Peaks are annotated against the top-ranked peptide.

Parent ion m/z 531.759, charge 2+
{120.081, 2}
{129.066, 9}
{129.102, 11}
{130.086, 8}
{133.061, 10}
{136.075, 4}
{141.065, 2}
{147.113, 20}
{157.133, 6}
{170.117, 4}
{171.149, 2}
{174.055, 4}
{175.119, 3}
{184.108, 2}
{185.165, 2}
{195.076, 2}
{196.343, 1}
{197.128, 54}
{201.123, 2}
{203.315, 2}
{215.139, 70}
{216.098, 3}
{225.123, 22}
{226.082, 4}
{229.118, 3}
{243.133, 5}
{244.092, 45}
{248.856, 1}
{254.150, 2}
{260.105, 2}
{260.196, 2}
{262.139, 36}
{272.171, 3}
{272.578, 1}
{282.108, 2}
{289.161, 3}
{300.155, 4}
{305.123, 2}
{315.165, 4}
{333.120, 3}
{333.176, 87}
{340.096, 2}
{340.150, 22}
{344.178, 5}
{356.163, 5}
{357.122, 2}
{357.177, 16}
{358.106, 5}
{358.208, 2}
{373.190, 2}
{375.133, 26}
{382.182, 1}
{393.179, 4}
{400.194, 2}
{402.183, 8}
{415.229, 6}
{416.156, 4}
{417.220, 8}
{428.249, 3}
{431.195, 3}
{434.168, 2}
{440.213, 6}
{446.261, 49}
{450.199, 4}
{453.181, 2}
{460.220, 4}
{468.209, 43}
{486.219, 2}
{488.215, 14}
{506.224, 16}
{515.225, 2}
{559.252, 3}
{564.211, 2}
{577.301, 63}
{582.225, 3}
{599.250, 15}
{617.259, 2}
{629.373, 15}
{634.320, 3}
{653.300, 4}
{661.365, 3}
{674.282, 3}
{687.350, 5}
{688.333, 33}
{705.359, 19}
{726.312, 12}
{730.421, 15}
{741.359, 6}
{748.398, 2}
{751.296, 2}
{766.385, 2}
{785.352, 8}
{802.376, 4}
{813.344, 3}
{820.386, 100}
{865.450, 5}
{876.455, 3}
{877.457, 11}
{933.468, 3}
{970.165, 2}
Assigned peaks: y7 at 820.386, y3 at 333.176, a2 at 215.139, y5 at 577.301, y4 at 446.261, int(DQ) at 244.092, b4-H2O at 468.209, y2 at 262.139, y6-NH3 at 688.333, int(DQM) at 375.133, b3-H2O at 340.150, b2-H2O at 225.123, y1 at 147.113, y6 at 705.359, int(IDQ) at 357.177, b5-H2O at 599.250, int(IDQM) at 488.215, y1-H2O at 129.102, y7-NH3++ at 402.183, y1-NH3 at 130.086, b2 at 243.133, y6-H2O++ at 344.178, y6-H2O at 687.350, y3-H2O at 315.165, y7-H2O at 802.376, int(IAD) at 300.155, y8 at 933.468, int(ID) at 229.118, int(MIAD) at 431.195, y4-H2O at 428.249, int(DQ-CO) at 216.098, int(QM) at 260.105, int(QMI) at 373.190, b5 at 617.259, b4 at 486.219, int(ID-CO) at 201.123
Proposed sequence: EIDQMIADK, probability 99%
Chemical formula: C44H75N11O17S
Backbone bonds with an ion: 8 of 8
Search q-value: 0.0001
Observed mass: 1061.503 Da

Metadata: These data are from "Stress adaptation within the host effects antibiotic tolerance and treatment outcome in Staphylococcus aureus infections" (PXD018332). Material from Staphylococcus aureus was analysed. The study asks how host-mediated stress (acidic pH, neutrophils, murine abscesses) and antibiotic treatment promote antibiotic-tolerant persisters in Staphylococcus aureus. Proteomics of insoluble protein fractions was used to link protein aggregation with dormancy and regrowth. Sample details: extract: insoluble protein fraction, trypsin digest. Enzyme: trypsin. Acquisition instrument: Q Exactive.